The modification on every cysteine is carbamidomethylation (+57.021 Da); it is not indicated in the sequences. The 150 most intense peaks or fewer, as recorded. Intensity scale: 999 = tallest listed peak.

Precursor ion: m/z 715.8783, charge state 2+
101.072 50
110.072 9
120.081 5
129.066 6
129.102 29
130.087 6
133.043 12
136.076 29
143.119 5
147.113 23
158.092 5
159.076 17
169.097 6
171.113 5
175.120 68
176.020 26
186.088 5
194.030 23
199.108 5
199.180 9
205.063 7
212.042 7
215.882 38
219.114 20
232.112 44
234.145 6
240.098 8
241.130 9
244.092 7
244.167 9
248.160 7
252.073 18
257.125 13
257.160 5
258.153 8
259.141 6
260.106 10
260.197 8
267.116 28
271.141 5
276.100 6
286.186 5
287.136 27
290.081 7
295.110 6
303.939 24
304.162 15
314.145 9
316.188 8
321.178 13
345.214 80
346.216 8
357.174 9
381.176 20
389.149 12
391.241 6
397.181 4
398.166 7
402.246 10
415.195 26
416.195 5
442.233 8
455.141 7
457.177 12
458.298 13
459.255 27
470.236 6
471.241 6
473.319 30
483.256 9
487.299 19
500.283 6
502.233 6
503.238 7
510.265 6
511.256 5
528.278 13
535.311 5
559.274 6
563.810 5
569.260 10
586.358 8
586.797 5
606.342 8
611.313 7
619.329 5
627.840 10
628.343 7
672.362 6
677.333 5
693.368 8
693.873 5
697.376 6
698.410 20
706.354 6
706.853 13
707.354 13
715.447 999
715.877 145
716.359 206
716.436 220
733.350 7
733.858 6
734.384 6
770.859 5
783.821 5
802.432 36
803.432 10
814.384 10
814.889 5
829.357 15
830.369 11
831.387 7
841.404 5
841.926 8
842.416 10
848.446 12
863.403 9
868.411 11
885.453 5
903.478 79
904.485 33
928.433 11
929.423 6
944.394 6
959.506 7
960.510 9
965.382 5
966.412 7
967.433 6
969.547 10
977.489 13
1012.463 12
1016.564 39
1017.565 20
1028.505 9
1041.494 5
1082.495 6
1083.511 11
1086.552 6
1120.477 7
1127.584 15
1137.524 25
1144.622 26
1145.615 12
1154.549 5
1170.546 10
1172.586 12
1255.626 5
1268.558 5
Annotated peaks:
* 101.072 = Q immonium
* 129.102 = y1-18
* 130.087 = y1-17
* 147.113 = y1
* 159.076 = b2
* 248.160 = y2
* 259.141 = a3
* 287.136 = b3
* 314.145 = GQQ internal
* 345.214 = y3
* 346.216 = y3 isotope
* 397.181 = b4-18
* 398.166 = b4-17
* 415.195 = b4
* 416.195 = b4 isotope
* 458.298 = y4
* 500.283 = a5
* 510.265 = b5-18
* 511.256 = b5-17
* 528.278 = b5
* 563.810 = y10-18^2+
* 586.358 = y5
* 611.313 = b6-18
* 627.840 = y11-18^2+
* 628.343 = y11-18^2+ isotope
* 715.877 = precursor^2+
* 802.432 = y7
* 803.432 = y7 isotope
* 903.478 = y8
* 904.485 = y8 isotope
* 1016.564 = y9
* 1017.565 = y9 isotope
* 1086.552 = b10
* 1144.622 = y10
* 1145.615 = y10 isotope
Potential peptides:
1. TGQQLTSEQLPTK | confident
Molecular formula: C60H103N17O23 | Precursor error: +0.5 ppm | Explained intensity: 23% | Cleavages seen: 10 of 12 | Source protein: ABI family member 3 binding protein (Abi3bp, A0A338P6S8) | Residues: 1586-1598 | Observed mass: 1429.742 Da
Likely interfering peptide: YMCENQATISSK (2+), giving y2 234.145, b2 295.110, y3 321.178, b3 455.141, y5 535.311, y8 848.446, y9 977.489, y10 1137.524, y11 1268.558

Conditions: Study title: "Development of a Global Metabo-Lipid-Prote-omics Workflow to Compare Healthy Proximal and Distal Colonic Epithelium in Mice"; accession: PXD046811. Sample source (organism): Mus musculus. Sample details: genotype: wild type; health: healthy. The digest was prepared with trypsin. Acquired on Q Exactive HF-X with HCD.